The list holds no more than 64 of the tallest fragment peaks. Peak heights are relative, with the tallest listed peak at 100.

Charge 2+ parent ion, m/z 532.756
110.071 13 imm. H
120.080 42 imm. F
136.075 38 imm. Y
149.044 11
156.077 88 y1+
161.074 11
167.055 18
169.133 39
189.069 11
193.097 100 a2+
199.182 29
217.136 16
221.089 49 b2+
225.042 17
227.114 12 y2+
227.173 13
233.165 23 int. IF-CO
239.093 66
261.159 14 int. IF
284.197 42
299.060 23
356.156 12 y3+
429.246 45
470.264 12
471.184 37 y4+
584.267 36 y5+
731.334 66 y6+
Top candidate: GYIFIDEAH (99%)
Modifications: none; Molecular formula: C50H69N11O15; Matched intensity: 60%; Bond coverage: 7 of 8; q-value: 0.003; Taxon: Bos taurus; Observed mass: 1063.497 Da; Specificity: one end was not made by the enzyme

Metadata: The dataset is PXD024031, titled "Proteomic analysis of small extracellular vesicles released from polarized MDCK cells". Taxon: Canis lupus familiaris. Digestion protease: trypsin. Spectra were acquired on Q Exactive.